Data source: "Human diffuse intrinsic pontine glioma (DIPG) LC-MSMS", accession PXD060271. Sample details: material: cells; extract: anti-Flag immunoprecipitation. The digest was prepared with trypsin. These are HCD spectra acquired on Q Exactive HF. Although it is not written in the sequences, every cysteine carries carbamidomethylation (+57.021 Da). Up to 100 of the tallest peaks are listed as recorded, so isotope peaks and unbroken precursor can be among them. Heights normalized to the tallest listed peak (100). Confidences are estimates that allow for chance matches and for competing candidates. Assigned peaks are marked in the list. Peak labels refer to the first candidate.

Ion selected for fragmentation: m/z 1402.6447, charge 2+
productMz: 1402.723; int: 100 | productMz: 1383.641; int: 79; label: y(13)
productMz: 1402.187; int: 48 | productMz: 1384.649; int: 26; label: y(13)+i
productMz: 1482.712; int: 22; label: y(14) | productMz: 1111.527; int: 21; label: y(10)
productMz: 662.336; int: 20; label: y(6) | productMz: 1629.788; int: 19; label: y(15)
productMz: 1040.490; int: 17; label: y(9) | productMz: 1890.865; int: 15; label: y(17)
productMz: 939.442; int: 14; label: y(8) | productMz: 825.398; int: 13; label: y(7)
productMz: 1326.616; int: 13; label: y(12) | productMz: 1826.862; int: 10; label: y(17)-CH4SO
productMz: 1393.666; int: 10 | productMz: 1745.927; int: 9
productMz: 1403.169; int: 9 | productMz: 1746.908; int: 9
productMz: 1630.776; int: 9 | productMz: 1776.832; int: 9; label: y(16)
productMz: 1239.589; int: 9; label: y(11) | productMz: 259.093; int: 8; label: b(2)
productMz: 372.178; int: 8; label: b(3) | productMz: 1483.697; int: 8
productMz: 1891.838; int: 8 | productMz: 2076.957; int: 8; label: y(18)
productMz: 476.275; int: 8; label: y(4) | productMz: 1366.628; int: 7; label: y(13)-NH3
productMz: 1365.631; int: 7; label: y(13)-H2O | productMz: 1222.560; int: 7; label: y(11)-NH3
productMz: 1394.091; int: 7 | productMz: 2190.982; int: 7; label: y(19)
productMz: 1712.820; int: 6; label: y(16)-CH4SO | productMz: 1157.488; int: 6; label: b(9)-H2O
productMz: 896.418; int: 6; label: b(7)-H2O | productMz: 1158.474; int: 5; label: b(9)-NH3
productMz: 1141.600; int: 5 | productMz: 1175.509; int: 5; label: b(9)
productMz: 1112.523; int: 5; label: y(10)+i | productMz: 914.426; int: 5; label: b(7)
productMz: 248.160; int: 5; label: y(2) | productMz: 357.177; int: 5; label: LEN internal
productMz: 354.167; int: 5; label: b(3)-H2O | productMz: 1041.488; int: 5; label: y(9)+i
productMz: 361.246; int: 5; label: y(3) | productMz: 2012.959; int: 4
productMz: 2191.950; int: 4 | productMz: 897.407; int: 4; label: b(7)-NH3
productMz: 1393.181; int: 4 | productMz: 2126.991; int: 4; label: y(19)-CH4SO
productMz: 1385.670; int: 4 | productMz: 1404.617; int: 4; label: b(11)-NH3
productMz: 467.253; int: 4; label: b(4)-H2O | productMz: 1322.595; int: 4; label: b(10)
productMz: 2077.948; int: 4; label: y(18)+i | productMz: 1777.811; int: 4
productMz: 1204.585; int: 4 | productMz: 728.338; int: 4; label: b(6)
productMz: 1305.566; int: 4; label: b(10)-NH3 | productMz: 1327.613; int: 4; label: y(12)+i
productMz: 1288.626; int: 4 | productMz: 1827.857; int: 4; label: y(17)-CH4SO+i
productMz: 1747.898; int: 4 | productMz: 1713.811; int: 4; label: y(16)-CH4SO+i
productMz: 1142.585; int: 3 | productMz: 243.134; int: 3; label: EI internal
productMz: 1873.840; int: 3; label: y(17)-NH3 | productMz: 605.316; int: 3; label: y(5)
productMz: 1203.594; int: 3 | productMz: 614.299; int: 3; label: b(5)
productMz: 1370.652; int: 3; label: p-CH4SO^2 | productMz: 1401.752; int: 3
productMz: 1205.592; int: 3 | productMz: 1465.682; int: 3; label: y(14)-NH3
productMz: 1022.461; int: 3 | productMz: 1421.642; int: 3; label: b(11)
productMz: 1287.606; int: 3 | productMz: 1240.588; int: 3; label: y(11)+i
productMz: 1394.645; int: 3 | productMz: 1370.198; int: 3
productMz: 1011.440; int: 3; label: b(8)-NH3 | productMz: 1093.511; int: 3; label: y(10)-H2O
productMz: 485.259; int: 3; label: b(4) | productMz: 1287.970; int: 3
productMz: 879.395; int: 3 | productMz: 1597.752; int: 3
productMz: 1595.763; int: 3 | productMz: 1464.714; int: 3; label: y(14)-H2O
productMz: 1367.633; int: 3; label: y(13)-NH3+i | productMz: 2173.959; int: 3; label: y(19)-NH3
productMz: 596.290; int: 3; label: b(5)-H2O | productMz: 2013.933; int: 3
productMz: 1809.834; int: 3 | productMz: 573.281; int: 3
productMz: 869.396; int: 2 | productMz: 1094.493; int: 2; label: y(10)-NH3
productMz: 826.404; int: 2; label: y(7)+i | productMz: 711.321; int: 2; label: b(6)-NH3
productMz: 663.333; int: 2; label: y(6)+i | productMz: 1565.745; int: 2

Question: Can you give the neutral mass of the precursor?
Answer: First m/z − 1.00728, then × 2: 2803.275 Da.

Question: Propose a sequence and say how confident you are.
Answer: EEILENWNM(ox)FVGSQATNYGEDLTK [0.99]

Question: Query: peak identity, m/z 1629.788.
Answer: The ion observed at m/z 1629.788 is y(15). It represents the last 15 residues (FVGSQATNYGEDLTK), charge 1+.

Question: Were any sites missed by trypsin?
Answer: Zero.